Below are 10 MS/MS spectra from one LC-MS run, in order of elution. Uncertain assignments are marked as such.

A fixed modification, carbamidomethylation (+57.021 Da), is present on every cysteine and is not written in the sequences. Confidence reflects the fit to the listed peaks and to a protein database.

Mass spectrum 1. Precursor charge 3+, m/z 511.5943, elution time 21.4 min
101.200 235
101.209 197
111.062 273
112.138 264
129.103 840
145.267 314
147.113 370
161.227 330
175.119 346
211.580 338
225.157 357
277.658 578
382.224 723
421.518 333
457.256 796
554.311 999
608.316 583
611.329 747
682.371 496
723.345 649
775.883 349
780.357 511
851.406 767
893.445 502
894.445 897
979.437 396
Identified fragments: 175.12 y1 +R, 457.26 y5, 554.31 y6 +P, 277.66 y6++, 611.33 y7 +G, 682.37 y8 +A, 382.22 b4, 608.32 b6 +PQ[Deamidated], 723.35 b7 +D, 851.41 b8 +Q
Putative peptide: RGPAPQ[Deamidated]DQAGPGGAPR (probable, 95%)
Molecular formula: C63H101N23O22; Mass error: +7.8 ppm; Protein: Putative lipid scramblase CLPTM1 (CLPTM1, O96005); Order taken from the database: R1-A4, P5-Q6, G12-P15

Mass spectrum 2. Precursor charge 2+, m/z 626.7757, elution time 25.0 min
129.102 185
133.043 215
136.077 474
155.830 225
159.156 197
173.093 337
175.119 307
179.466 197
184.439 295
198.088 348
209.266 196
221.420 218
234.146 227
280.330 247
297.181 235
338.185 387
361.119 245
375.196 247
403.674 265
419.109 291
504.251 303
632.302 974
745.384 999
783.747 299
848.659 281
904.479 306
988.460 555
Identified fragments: 175.12 y1 +R, 375.20 y3 +AE, 632.30 y5 +QQ[Deamidated], 745.38 y6 +L, 361.12 b3 +AEC, 988.46 y8-CH4SO, 173.09 a2, 133.04 imm(C(cam))
Putative peptide: AECM[Oxidation]LQQ[Deamidated]AER (probable, 85%); alternatively AECM[Oxidation]LQ[Deamidated]QAER (unlikely, 10%)
The fragments leave the site open.
Molecular formula: C48H81N15O20S2; Mass error: +11.5 ppm; Protein: Plastin-2 (LCP1, P13796); Order taken from the database: A1-C3, Q6-Q7, A8-E9

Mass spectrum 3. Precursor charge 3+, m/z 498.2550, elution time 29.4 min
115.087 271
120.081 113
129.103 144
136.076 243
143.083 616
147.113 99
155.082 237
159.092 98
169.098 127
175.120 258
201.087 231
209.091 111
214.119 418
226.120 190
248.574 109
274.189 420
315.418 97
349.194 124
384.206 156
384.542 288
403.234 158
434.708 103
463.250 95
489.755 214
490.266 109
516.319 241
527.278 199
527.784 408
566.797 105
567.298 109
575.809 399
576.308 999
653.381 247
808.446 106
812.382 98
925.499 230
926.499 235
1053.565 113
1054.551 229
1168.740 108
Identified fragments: 175.12 y1 +R, 274.19 y2 +V, 403.23 y3 +E, 516.32 y4 +L, 653.38 y5 +H, 925.50 y8 +GSQ, 463.25 y8++, 1053.57 y10 +GA, 527.28 y10++, 575.81 y11++ +P, 143.08 b2 +AA, 214.12 b3 +A, 489.76 y9-H2O++, 566.80 y11-H2O++, 567.30 y11-NH3++, 115.09 a2, 155.08 int(PG), 201.09 int(AE), 226.12 int(PGA), 926.50 y8 M+1
Putative peptide: AAAEPGAGSQHLEVR (probable, 90%)
Molecular formula: C62H101N21O22; Mass error: +0.1 ppm; Protein: DNA replication licensing factor MCM6 (MCM6, Q14566); Order taken from the database: G6-A7, G8-Q10

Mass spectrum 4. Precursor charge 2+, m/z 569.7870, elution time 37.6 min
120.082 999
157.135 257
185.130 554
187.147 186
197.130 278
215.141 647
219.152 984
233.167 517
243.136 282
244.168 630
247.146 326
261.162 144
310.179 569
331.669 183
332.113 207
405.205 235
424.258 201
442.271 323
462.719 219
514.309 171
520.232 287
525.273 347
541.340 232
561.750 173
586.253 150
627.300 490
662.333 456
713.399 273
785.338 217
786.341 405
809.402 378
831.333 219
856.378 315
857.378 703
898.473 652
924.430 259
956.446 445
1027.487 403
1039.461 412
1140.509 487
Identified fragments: no assignments
Putative peptide: GIYAVGDVCGK (unlikely, 30%); alternatively QEELDRGYK at M+1 (unlikely, 10%)
Another sequence also explains some of the peaks.

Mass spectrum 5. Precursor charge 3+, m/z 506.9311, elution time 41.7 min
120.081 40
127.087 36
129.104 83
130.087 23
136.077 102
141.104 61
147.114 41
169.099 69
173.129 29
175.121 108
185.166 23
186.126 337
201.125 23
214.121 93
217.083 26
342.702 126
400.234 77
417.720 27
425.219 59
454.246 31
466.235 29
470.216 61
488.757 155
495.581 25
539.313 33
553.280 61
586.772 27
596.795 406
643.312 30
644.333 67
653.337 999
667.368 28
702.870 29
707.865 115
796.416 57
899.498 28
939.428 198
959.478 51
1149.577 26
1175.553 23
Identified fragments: 175.12 y1 +R, 400.23 y3 +PQ, 342.70 y5++ +QR, 488.76 y7++ +YQ[Deamidated], 553.28 y8++ +E, 596.80 y9++ +S, 653.34 y10++ +L, 702.87 y11++ +V, 214.12 b2 +NV, 539.31 y4-NH3, 667.37 y5-NH3, 796.42 y6-NH3, 959.48 y7-NH3, 1175.55 y9-NH3, 644.33 y10-H2O++, 186.13 a2, 173.13 int(LS-CO), 201.13 int(LS), 217.08 int(SE), 136.08 imm(Y)
Putative peptide: NVLSEYQ[Deamidated]QRPQR (probable, 90%); alternatively NVLSEYQQ[Deamidated]RPQR (unlikely, 5%)
The fragments leave the site open.
Molecular formula: C64H103N21O22; Mass error: +8.4 ppm; Protein: Uridine phosphorylase 1 (UPP1, Q16831); Order taken from the database: Y6-Q7, Q8-R9, P10-Q11

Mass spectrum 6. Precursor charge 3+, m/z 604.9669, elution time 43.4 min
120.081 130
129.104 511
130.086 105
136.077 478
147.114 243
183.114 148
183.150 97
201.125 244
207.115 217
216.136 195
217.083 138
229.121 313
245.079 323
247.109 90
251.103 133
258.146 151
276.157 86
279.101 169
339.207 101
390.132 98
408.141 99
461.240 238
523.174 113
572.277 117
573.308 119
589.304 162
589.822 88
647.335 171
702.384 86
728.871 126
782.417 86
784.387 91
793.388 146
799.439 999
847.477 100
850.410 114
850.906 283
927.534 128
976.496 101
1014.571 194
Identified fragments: 147.11 y1 +K, 276.16 y2 +Q[Deamidated], 461.24 y4 +GQ, 589.30 y5 +Q, 702.38 y6 +I, 799.44 y7 +P, 927.53 y8 +K, 1014.57 y9 +S, 850.41 y14++, 229.12 b2 +ID, 129.10 y1-H2O, 130.09 y1-NH3, 258.15 y2-H2O, 572.28 y5-NH3, 782.42 y7-NH3, 784.39 y13-NH3++, 201.13 a2, 216.14 int(SK), 217.08 int(DE-CO), 245.08 int(DE), 251.10 int(YS), 279.10 int(YD), 339.21 int(PIQ), 390.13 int(DEY-H2O), 408.14 int(DEY), 523.17 int(DEYD), 136.08 imm(Y)
Putative peptide: IDEYDYSKPIQGQQ[Deamidated]K (probable, 95%); alternatively IDEYDYSKPIQGQ[Deamidated]QK (unlikely, 5%)
The fragments leave the site open.
Molecular formula: C80H121N19O29; Mass error: +11.6 ppm; Protein: Succinate dehydrogenase [ubiquinone] flavoprotein subunit, mitochondrial (SDHA, P31040); Order taken from the database: E3-Y6, G12-Q13

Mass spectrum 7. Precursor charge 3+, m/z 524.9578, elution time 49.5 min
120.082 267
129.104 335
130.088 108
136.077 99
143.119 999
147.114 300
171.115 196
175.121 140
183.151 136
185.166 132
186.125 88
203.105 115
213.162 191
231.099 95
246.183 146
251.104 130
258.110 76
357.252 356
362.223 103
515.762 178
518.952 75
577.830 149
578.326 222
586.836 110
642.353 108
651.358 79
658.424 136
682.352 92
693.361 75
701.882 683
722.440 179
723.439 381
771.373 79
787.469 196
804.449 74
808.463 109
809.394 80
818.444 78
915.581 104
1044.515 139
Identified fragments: 147.11 y1 +K, 246.18 y2 +V, 658.42 y6, 787.47 y7 +E, 586.84 y10++ +Q[Deamidated]QK, 651.36 y11++ +E, 701.88 y12++ +T, 171.12 b2 +GI, 129.10 y1-H2O, 130.09 y1-NH3, 577.83 y10-H2O++, 578.33 y10-NH3++, 642.35 y11-H2O++, 143.12 a2, 518.95 precursor-H2O+++, 185.17 int(IV-CO), 203.11 int(TE-CO), 213.16 int(IV), 231.10 int(TE), 258.11 int(Q[Deamidated]Q)
Putative peptide: GITEQ[Deamidated]QKEGLEIVK (possible, 55%); alternatively GITEQQ[Deamidated]KEGLEIVK (possible, 45%)
The fragments leave the site open.
Protein: X-ray repair cross-complementing protein 5 (XRCC5, P13010)

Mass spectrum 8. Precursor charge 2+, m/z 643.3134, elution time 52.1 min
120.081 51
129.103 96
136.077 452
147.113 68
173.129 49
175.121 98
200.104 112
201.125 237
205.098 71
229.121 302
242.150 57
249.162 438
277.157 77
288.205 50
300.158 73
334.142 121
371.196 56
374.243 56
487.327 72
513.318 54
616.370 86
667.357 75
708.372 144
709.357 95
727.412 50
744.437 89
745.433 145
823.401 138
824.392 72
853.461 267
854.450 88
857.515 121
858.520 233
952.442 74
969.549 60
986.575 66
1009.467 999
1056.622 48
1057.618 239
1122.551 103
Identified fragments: 175.12 y1 +R, 288.21 y2 +L, 708.37 y5 +YEQ, 823.40 y6 +D, 952.44 y7 +Q[Deamidated], 1009.47 y8 +G, 1122.55 y9 +L, 277.16 b2 +YL, 249.16 a2, 242.15 int(QL), 300.16 int(LGQ[Deamidated]), 371.20 int(EQL), 136.08 imm(Y)
Putative peptide: YLGQ[Deamidated]DYEQLR (probable, 95%)
Molecular formula: C57H84N14O20; Mass error: +10.6 ppm; Protein: Calpain-1 catalytic subunit (CAPN1, P07384); Order taken from the database: Y6-Q8

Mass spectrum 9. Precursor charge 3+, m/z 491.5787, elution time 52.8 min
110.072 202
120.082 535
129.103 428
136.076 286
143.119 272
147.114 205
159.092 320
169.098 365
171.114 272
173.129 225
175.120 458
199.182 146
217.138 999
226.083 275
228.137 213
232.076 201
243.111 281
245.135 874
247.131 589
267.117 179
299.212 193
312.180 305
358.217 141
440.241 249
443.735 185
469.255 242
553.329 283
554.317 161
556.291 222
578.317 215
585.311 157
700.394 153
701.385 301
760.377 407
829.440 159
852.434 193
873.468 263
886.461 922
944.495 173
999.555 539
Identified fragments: 175.12 y1 +R, 312.18 y2 +H, 440.24 y3 +Q, 553.33 y4 +L, 700.39 y5 +F, 829.44 y6 +Q[Deamidated], 886.46 y7 +G, 443.74 y7++, 999.56 y8 +L, 232.08 b2 +AC, 110.07 imm(H), 120.08 imm(F)
Putative peptide: ACNQLGQ[Deamidated]FLQHR (confident, 98%)
Molecular formula: C62H97N21O19S; Mass error: +10.3 ppm; Order taken from the database: A1-C2, N3-Q4

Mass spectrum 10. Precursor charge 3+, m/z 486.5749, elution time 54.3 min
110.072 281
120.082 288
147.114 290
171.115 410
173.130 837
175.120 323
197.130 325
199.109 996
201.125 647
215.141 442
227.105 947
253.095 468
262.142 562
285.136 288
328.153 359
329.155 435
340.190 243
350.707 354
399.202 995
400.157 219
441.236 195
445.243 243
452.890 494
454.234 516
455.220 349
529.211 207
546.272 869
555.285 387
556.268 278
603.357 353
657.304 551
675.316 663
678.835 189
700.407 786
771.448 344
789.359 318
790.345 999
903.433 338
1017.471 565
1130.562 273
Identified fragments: 147.11 y1 +K, 262.14 y2 +D, 399.20 y3 +H, 546.27 y4 +F, 675.32 y5 +Q[Deamidated], 790.35 y6 +D, 903.43 y7 +L, 1017.47 y8 +N, 1130.56 y9 +L, 678.84 y11++ +PE, 452.89 y11+++, 199.11 b2 +TP, 328.15 b3 +E, 441.24 b4 +L, 555.29 b5 +N, 657.30 y5-H2O, 329.16 y5-H2O++, 171.12 a2, 227.11 int(PE), 253.10 int(HD), 285.14 int(FH), 340.19 int(PEL), 454.23 int(PELN), 529.21 int(DQ[Deamidated]FH), 110.07 imm(H), 120.08 imm(F)
Putative peptide: TPELNLDQ[Deamidated]FHDK (confident, 98%)
Molecular formula: C64H96N16O23; Mass error: +13.3 ppm; Protein: Calnexin (CANX, P27824); Order taken from the database: none

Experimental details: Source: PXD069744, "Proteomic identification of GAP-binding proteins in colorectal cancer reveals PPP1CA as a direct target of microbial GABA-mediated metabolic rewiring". Source organism: Homo sapiens. Experimental condition: strain: RKO; material: cell lysate; health: colorectal cancer; treatment: vehicle (DMSO). The proteins underwent trypsin digestion. Mass spectrometer: Orbitrap Fusion Lumos. Fragmentation method: HCD.